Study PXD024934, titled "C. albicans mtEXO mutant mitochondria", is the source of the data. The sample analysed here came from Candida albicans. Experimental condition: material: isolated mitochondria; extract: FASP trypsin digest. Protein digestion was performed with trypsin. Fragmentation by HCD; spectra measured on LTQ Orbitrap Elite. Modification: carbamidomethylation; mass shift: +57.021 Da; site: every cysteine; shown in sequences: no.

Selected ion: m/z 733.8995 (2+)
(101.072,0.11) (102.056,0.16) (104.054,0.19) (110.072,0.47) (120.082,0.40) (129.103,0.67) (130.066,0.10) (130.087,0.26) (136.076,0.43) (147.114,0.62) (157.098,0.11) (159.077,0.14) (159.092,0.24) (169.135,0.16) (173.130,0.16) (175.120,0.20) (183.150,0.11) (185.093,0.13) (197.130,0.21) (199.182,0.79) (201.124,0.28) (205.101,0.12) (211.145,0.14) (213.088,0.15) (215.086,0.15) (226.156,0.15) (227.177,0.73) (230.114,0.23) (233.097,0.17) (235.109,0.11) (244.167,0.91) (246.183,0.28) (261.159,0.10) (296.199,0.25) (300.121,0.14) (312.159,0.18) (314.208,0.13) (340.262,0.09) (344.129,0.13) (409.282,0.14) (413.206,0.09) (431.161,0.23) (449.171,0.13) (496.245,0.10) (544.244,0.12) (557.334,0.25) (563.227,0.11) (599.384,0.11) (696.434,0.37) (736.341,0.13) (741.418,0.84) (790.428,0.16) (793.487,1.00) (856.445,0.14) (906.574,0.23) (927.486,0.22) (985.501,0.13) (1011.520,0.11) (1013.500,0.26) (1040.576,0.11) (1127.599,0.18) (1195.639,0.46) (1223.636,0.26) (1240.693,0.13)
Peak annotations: 129.103: y_1-18, 130.087: y_1-17, 136.076: Imm-Y, 147.114: y_1, 159.077: b_2, 226.156: y_2-18, 230.114: b_3, 244.167: y_2, 985.501: a_10, 1011.520: y_9, 1013.500: b_10, 1195.639: a_12, 1223.636: b_12
Top candidate: SAALLSEYGVPIPK + a sodium ion in place of a proton (+21.982 Da) (site open)
Estimated confidence: 0.40
Measured neutral mass: 1465.784 Da